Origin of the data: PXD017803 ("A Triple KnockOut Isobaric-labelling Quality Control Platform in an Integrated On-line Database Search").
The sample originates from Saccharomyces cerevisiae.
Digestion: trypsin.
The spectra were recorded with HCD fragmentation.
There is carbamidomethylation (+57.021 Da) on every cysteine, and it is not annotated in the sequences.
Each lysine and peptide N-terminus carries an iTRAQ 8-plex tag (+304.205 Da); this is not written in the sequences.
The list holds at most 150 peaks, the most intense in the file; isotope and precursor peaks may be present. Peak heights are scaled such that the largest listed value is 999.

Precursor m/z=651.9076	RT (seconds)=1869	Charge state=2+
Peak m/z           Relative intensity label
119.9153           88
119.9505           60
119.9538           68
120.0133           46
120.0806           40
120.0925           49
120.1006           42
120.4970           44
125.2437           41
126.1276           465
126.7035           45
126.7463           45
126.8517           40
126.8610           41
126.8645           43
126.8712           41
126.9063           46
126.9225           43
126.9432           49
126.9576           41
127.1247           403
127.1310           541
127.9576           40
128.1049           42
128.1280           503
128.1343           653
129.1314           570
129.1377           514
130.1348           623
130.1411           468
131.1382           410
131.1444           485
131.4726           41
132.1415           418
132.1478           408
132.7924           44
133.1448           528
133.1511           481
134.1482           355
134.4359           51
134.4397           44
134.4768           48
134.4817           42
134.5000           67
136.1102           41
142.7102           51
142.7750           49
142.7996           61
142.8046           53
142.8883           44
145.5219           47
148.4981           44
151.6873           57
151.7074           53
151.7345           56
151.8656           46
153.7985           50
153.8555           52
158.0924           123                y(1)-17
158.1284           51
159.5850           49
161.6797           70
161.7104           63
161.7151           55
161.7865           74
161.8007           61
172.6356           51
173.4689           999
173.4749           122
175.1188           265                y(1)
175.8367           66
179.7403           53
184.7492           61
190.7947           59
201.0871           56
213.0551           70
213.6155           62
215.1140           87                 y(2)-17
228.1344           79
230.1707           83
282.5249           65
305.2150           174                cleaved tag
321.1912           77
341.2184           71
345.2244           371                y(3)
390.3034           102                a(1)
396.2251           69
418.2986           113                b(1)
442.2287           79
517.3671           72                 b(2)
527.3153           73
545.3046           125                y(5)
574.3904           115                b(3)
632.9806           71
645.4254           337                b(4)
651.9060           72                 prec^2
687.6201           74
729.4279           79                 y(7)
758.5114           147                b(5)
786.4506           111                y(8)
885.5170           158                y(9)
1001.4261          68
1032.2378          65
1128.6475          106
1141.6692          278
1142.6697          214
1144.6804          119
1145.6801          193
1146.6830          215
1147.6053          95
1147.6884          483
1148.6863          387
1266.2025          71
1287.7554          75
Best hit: LVGAIAELGR
Estimated probability: 99%
Not ruled out: nothing close
Theoretical neutral mass: 1301.7974 Da
Share of listed intensity explained: 14%
Bonds covered: 7 of 9
Protein match: Probable proline--tRNA ligase, mitochondrial (AIM10, P39965)
Protein positions: 422-431
Organism: Saccharomyces cerevisiae
Stretches of unproven order: A6-E7, L8-G9